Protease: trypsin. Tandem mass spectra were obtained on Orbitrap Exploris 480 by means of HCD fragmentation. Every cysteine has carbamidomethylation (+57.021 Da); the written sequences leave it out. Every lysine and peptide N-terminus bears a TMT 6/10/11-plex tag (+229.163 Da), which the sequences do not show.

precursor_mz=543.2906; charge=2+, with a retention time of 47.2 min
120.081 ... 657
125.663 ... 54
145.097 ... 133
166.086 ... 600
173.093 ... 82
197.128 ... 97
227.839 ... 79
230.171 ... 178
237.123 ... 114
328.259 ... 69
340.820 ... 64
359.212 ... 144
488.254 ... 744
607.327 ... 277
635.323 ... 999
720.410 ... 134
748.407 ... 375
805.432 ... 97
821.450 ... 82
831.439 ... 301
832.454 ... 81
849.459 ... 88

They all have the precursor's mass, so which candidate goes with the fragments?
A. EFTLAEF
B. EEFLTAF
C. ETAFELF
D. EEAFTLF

Candidate B: EEFLTAF.

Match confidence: almost certain
Matched peaks: 120.081 = Imm-F | 145.097 = internal-TA-CO | 166.086 = y1 | 173.093 = internal-TA | 230.171 = whole tag | 237.123 = y2 | 359.212 = b1 | 488.254 = b2 | 607.327 = a3 | 635.323 = b3 | 720.410 = a4 | 748.407 = b4 | 831.439 = b5-H2O | 849.459 = b5